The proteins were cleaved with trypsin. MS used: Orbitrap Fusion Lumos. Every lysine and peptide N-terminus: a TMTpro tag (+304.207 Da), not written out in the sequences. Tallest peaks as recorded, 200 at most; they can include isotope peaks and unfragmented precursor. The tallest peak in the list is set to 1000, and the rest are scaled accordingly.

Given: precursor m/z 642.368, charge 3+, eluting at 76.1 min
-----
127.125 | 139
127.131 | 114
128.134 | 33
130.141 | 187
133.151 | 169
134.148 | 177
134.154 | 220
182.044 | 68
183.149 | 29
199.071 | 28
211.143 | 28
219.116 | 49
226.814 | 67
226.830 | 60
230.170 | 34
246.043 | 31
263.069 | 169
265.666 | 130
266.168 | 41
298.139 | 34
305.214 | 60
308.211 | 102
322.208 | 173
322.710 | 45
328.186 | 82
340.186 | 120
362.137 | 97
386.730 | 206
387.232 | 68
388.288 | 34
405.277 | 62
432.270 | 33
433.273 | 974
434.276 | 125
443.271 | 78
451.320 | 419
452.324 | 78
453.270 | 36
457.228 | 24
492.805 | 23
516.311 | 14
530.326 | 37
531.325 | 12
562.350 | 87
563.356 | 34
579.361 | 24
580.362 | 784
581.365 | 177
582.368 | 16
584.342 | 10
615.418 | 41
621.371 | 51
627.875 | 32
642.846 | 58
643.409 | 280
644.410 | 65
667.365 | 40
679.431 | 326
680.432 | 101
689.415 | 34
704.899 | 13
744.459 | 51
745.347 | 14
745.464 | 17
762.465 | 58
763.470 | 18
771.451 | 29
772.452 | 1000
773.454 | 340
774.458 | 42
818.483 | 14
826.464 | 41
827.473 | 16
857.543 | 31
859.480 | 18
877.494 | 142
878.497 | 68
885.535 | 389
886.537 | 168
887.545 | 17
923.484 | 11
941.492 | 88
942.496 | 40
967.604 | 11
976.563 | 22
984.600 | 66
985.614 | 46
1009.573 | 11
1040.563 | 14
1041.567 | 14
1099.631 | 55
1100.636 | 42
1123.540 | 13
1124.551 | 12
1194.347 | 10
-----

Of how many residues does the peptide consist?
It contains 11 residues.

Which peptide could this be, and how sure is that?
QPLELVDM[Oxidation]VEK (confidence 99%)

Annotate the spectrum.
772.452: b4 | 433.273: b1 | 580.362: y2 | 451.320: y1 | 885.535: b5 | 773.454: b4 iso1 | 679.431: y3 | 134.154: reporter | 130.141: reporter | 581.365: y2 iso1 | 134.148: reporter | 133.151: reporter | 263.069: internal DM[Oxidation] | 886.537: b5 iso1 | 877.494: y5-CH4SO | 127.125: reporter | 434.276: b1 iso1 | 340.186: internal PLE | 127.131: reporter | 680.432: y3 iso1 | 362.137: internal VDM[Oxidation] | 941.492: y5 | 562.350: y2-H2O | 328.186: internal LVD | 452.324: y1 iso1 | 878.497: y5-CH4SO iso1 | 984.600: b6 | 405.277: a1 | 305.214: intact tag | 762.465: y4-CH4SO | 1099.631: b7 | 744.459: a4 | 774.458: b4 iso2 | 1100.636: b7 iso1 | 826.464: y4 | 615.418: a3 | 942.496: y5 iso1 | 667.365: internal PLELVD | 530.326: b2 | 453.270: internal PLEL | 563.356: y2-H2O iso1 | 128.134: reporter | 857.543: a5 | 183.149: internal PL-CO | 211.143: internal PL | 457.228: internal ELVD | 976.563: y6-CH4SO | 763.470: y4-CH4SO iso1 | 745.464: a4 iso1 | 887.545: b5 iso2 | 582.368: y2 iso2 | 827.473: y4 iso1 | 1040.563: y6 | 1041.567: y6 iso1 | 531.325: b2 iso1 | 923.484: y5-H2O